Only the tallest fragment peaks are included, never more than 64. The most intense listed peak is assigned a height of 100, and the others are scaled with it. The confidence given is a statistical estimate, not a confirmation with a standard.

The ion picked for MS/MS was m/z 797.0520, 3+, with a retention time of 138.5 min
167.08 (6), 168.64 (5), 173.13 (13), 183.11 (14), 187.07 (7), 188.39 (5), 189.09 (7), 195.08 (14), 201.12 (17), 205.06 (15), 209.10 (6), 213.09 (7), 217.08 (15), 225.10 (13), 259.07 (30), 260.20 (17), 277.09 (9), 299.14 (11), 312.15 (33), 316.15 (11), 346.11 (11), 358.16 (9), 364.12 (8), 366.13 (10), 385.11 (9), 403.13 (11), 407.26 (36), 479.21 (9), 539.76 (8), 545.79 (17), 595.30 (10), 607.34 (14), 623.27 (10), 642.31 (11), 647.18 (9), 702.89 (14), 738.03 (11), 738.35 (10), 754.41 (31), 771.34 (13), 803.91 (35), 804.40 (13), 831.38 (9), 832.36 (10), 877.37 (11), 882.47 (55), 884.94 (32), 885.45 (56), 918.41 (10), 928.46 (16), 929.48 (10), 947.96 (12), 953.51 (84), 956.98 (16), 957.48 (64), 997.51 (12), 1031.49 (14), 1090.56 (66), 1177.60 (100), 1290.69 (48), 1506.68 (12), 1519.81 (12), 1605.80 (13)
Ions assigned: 173.13 = a2 | 183.11 = b2-H2O | 189.09 = internal SE-CO | 201.12 = b2 | 205.06 = internal M[Oxidation]G | 209.10 = internal HA | 217.08 = internal SE | 225.10 = internal SH | 259.07 = internal EM[Oxidation]-H2O | 260.20 = y2 | 277.09 = internal EM[Oxidation] | 312.15 = b3-H2O | 316.15 = internal SDL | 346.11 = internal SEM[Oxidation]-H2O | 364.12 = internal SEM[Oxidation] | 366.13 = internal YSD | 407.26 = y3 | 479.21 = internal YSDL | 545.79 = y10^2+ | 607.34 = y5 | 754.41 = y6 | 882.47 = y8 | 884.94 = y16^2+ | 885.45 = y16^2+ isotope | 918.41 = b18-H2O^2+ | 928.46 = y17^2+ | 947.96 = y18-H2O^2+ | 953.51 = y9 | 956.98 = y18^2+ | 1090.56 = y10 | 1177.60 = y11 | 1290.69 = y12
Putative IDs:
#1 ISEM[Oxidation]GSYSDLISHAGAFAEFLK, 99%
Modified residues: oxidation on M4; Mass error: +1.4 ppm; Backbone bonds with an ion: 13 of 21; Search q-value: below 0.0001; Neutral mass: 2388.134 Da; Order not shown by the fragments: I1-S2, E3-M4, Y7-L10, G15-A16, A18-E19, L21-K22

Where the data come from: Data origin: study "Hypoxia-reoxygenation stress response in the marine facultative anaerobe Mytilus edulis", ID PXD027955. Species of origin: Mytilus edulis. Recorded for this sample: material: digestive gland mitochondria; extract: phosphoprotein enrichment; treatment: normoxic control. Proteolytic enzyme: trypsin. Spectra from Q Exactive.